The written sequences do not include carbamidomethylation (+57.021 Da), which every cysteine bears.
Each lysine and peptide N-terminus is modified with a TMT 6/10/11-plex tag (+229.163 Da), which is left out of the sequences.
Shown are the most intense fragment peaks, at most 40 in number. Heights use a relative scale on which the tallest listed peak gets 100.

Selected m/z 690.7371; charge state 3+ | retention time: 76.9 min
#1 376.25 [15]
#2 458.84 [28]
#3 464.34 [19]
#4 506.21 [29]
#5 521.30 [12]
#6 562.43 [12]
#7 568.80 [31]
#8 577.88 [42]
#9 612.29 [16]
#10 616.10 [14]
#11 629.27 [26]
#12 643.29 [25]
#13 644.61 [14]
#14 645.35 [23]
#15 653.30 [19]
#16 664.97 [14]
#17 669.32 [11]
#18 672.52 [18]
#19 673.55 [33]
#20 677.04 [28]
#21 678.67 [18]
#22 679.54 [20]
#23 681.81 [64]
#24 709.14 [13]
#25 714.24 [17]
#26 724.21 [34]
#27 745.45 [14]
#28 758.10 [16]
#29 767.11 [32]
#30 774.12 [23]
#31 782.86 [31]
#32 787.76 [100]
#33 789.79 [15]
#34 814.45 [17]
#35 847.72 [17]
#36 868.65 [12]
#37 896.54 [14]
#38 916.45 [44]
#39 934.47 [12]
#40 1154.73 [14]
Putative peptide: GSIDLVINLPNNNTK
Assignment confidence: medium
Precursor neutral mass: 2069.189 Da
Annotation: 376.25 [y1]; 916.45 [y6]; 458.84 [y6(2+)]; 629.27 [y9(2+)]; 678.67 [y10(2+)]; 814.45 [b6]; 464.34 [b7(2+)]; 521.30 [b8(2+)]; 1154.73 [b9]; 577.88 [b9(2+)]; 568.80 [b9-H2O(2+)]

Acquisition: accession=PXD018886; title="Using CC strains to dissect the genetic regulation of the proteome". The sample material stems from Mus musculus. Experimental condition: material: liver; strain: Collaborative Cross inbred strains (mixed); mixed: 10 Collaborative Cross mice of both sexes plus pooled reference channel. The enzyme used for digestion was trypsin. Mass spectrometer: Orbitrap Fusion Lumos. Fragmentation method: CID. Fragment m/z values are accurate only to about 0.5.